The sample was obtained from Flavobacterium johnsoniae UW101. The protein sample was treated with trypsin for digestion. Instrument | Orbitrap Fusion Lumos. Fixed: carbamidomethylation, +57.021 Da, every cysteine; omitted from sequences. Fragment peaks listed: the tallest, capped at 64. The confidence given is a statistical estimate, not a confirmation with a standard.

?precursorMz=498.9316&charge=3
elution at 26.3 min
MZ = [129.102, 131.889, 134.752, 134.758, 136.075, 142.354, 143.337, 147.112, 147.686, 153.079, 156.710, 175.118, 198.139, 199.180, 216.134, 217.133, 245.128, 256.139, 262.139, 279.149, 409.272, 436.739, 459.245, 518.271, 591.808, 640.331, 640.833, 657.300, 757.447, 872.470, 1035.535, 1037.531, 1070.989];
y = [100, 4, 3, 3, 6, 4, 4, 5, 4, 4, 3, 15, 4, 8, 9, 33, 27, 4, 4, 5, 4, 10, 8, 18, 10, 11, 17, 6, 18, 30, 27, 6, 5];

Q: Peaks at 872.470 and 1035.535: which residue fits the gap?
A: A difference of 163.065 is observed; it matches tyrosine (Y), residue mass 163.063.

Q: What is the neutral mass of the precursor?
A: First m/z − 1.00728, then × 3: 1493.773 Da.

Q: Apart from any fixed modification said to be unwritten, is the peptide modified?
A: Affirmative: deamidation on N6.

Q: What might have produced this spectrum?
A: SKPFYN[Deamidated]GLKFHR
Reliability: very high, 99%

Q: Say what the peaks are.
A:
y1 +R 175.118
y3 +FH 459.245
y6 +GLK 757.447
y7 +N[Deamidated] 872.470
y7++ 436.739
y8 +Y 1035.535
y8++ 518.271
y9++ +F 591.808
y10++ +P 640.331
b2 +SK 216.134
Y immonium 136.075
y10++ 13C 640.833

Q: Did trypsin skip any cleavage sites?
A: 1; cleavage was missed after K9.

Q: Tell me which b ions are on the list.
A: b2.

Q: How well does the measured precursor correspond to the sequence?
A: Compared with the calculated m/z (498.9333), the error amounts to -3.3 ppm.